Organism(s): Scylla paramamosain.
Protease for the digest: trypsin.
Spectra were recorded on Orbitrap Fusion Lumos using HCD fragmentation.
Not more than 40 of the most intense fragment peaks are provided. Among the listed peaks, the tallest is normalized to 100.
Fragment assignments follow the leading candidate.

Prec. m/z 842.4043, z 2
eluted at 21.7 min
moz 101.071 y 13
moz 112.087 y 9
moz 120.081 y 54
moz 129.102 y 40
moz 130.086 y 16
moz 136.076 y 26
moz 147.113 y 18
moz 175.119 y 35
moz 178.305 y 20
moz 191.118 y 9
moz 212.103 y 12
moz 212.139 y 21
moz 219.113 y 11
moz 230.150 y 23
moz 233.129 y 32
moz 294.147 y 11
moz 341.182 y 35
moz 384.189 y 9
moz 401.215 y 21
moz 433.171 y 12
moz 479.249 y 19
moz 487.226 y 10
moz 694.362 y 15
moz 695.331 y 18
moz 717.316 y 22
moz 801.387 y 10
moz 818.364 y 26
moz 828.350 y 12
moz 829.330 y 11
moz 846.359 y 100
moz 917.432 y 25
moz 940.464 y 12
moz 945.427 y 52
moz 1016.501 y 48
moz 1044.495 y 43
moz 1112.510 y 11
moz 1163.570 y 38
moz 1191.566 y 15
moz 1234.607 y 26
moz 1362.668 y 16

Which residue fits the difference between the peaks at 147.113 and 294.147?
The step is 147.034; methionine (M) with oxidation has residue mass 147.035 and matches it.

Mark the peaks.
- 101.071: immonium Q
- 112.087: immonium R-NH3
- 120.081: immonium F
- 129.102: y1-H2O+
- 130.086: y1-NH3+
- 147.113: y1+
- 230.150: y2-CH4SO+
- 294.147: y2+
- 487.226: b4+
- 717.316: b6+
- 818.364: a7+
- 828.350: b7-H2O+
- 829.330: b7-NH3+
- 846.359: b7+
- 917.432: a8+
- 945.427: b8+
- 1016.501: a9+
- 1044.495: b9+
- 1163.570: a10+
- 1191.566: b10+

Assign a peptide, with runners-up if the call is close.
1. ESNRTEEVVFAQM(+15.99)K (99%)

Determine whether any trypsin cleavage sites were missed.
It contains 1, located after R4.

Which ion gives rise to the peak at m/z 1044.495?
Ion: b9+. m/z: 1044.495. Corresponds to the first 9 residues (ESNRTEEVV), charge 1+.

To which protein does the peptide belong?
Triosephosphate isomerase (A0A1L5YRA2), residues 135 to 148; number of other genes with the same peptide: 1.